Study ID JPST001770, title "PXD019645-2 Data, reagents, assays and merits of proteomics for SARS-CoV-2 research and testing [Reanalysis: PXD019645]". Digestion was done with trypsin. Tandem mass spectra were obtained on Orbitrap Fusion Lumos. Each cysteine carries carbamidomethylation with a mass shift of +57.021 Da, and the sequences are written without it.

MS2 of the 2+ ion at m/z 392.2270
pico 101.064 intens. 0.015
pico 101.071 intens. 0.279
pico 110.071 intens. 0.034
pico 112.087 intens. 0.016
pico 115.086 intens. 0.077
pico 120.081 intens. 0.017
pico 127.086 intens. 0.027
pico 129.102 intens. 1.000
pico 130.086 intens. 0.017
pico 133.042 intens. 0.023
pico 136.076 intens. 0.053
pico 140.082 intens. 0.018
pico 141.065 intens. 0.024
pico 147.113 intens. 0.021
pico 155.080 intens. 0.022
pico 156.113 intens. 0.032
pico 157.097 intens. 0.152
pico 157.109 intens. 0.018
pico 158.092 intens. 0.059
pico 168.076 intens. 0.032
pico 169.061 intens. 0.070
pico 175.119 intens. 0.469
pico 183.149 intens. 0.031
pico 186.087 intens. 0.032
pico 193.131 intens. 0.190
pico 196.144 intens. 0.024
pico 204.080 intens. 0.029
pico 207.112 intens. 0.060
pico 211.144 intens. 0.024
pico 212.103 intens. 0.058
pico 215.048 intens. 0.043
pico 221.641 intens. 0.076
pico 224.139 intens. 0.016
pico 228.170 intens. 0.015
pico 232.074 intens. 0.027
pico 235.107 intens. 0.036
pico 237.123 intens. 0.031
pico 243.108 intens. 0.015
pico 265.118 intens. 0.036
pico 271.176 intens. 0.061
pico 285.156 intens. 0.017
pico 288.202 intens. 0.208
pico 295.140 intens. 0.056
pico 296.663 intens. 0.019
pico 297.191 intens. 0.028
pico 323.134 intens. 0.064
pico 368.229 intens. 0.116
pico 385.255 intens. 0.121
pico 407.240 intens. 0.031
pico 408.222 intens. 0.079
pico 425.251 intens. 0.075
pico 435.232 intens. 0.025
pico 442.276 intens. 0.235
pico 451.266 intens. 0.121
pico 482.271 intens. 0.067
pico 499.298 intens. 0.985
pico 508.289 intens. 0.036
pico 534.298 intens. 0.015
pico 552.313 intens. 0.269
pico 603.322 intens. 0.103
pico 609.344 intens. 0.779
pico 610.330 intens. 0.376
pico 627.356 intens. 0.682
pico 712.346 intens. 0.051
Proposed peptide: GVQGGPLR
Reliability: 99%
Modifications: none
Chemical formula: C33H58N12O10
Theoretical neutral mass: 782.4399 Da
Intensity explained: 67%
Residues the ladder does not order: G1-V2
Ions assigned: 175.119 [y1]; 288.202 [y2]; 385.255 [y3]; 442.276 [y4]; 221.641 [y4^2]; 499.298 [y5]; 627.356 [y6]; 157.097 [b2]; 285.156 [b3]; 157.109 [y1-H2O]; 158.092 [y1-NH3]; 271.176 [y2-NH3]; 368.229 [y3-NH3]; 425.251 [y4-NH3]; 482.271 [y5-NH3]; 610.330 [y6-NH3]; 129.102 [a2]; 127.086 [internal GP-CO]; 155.080 [internal GP]; 183.149 [internal PL-CO]; 186.087 [internal QG]; 211.144 [internal PL]; 212.103 [internal GGP]; 243.108 [internal QGG]; 101.071 [imm(Q)]; 112.087 [imm(R-NH3)]